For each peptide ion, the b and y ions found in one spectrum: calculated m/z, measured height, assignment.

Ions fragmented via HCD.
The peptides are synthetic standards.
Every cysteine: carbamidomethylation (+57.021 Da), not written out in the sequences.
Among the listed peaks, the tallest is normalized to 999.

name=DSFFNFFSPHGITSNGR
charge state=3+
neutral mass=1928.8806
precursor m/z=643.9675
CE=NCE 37
ProductMz	Abundance	annotation
175.119	83	y1
203.066	166	b2
232.140	42	y2
350.135	103	b3
421.217	847	y8(2+)
433.215	97	y4
469.744	329	y9(2+)
513.260	164	y10(2+)
534.263	323	y5
586.794	101	y11(2+)
647.347	182	y6
660.328	81	y12(2+)
704.369	999	y7
717.350	94	y13(2+)
790.884	85	y14(2+)
841.427	370	y8
938.480	935	y9
1025.512	494	y10
1172.581	229	y11
1319.649	43	y12
$$$$

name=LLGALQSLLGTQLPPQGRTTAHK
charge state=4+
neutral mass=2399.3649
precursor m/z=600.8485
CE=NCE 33
ProductMz	Abundance	annotation
147.113	105	y1
227.175	222	b2
284.172	34	y2
284.197	34	b3
355.234	75	b4
364.868	79	y10(3+)
498.273	106	y9(2+)
546.799	999	y10(2+)
602.339	27	y17(3+)
603.341	176	y11(2+)
667.370	87	y12(2+)
683.409	86	b7
717.894	60	y13(2+)
746.405	203	y14(2+)
770.427	59	y7
796.493	59	b8
802.947	105	y15(2+)
995.538	77	y9
1092.591	161	y10
$$$$

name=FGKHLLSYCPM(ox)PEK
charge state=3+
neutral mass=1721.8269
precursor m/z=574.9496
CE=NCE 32
ProductMz	Abundance	annotation
147.113	143	y1
205.097	47	b2
235.629	17	b4(2+)
276.155	51	y2
292.171	80	b5(2+)
309.152	169	y5(2+)
333.192	39	b3
348.713	131	b6(2+)
373.208	954	y3
389.167	94	y6(2+)
392.229	101	b7(2+)
470.251	106	b4
470.699	17	y7(2+)
473.761	128	b8(2+)
520.244	92	y4
553.776	140	b9(2+)
583.335	353	b5
602.303	38	b10(2+)
617.296	999	y5
675.820	28	b11(2+)
695.828	27	y11(2+)
696.419	143	b6
759.876	9	y12(2+)
777.327	246	y6
783.451	125	b7
788.387	41	y13(2+)
940.390	92	y7
946.515	105	b8
1027.422	175	y8
1106.545	50	b9
1140.506	31	y9
1253.590	8	y10
$$$$

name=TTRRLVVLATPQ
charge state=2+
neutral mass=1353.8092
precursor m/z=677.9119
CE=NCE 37
ProductMz	Abundance	annotation
147.076	276	y1
244.129	999	y2
345.177	86	y3
359.204	22	b3
364.232	27	b6(2+)
413.767	56	b7(2+)
470.309	117	b8(2+)
505.827	141	b9(2+)
515.305	16	b4
556.351	128	b10(2+)
604.877	64	b11(2+)
627.388	11	y11(2+)
727.457	14	b6
826.526	27	b7
939.610	25	b8
996.620	20	y9
1010.647	47	b9
$$$$

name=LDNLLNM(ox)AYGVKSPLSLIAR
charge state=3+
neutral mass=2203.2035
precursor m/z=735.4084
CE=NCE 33
ProductMz	Abundance	annotation
175.119	147	y1
229.118	457	b2
246.156	69	y2
343.161	999	b3
359.240	85	y3
385.250	71	y7(2+)
456.245	239	b4
472.324	48	y4
492.814	90	y9(2+)
542.348	15	y10(2+)
559.356	170	y5
569.329	36	b5
570.859	62	y11(2+)
652.390	159	y12(2+)
672.440	66	y6
687.909	194	y13(2+)
761.427	177	y14(2+)
769.493	741	y7
818.448	632	y15(2+)
823.435	12	b15(2+)
830.408	11	b7
856.525	839	y8
874.990	706	y16(2+)
931.532	160	y17(2+)
980.035	12	b18(2+)
984.620	575	y9
988.554	141	y18(2+)
1046.067	145	y19(2+)
1083.688	117	y10
1140.710	475	y11
1303.773	215	y12
1374.810	117	y13
$$$$

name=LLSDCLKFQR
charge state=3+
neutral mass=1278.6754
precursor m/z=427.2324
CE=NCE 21
ProductMz	Abundance	annotation
175.119	6	y1
227.175	89	b2
303.178	5	y2
426.231	47	y6(2+)
450.246	21	y3
483.745	31	y7(2+)
527.261	999	y8(2+)
578.341	13	y4
583.803	382	y9(2+)
851.456	5	y6
$$$$

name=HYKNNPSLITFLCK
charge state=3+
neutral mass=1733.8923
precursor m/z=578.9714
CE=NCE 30
ProductMz	Abundance	annotation
147.113	287	y1
301.130	231	b2
307.143	678	y2
329.159	57	b5(2+)
377.685	109	b6(2+)
420.228	303	y3
421.201	394	b7(2+)
477.743	401	b8(2+)
534.285	162	b9(2+)
539.802	166	y9(2+)
543.267	56	b4
567.296	441	y4
584.809	45	b10(2+)
657.310	279	b5
668.344	999	y5
717.892	46	y12(2+)
781.428	828	y6
799.424	107	y13(2+)
894.512	563	y7
954.479	91	b8
981.544	262	y8
1078.597	119	y9
$$$$

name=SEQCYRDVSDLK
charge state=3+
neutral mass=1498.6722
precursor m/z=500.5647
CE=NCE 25
ProductMz	Abundance	annotation
147.113	44	y1
217.082	235	b2
260.197	242	y2
345.140	22	b3
375.224	5	y3
412.671	7	b6(2+)
416.730	32	y7(2+)
462.256	31	y4
470.185	10	b7(2+)
498.261	58	y8(2+)
505.171	9	b4
519.719	9	b8(2+)
561.324	19	y5
563.235	3	b9(2+)
578.277	217	y9(2+)
620.749	31	b10(2+)
642.306	999	y10(2+)
676.351	16	y6
706.827	90	y11(2+)
824.336	3	b6
939.362	10	b7
1038.431	3	b8
1240.490	5	b10
$$$$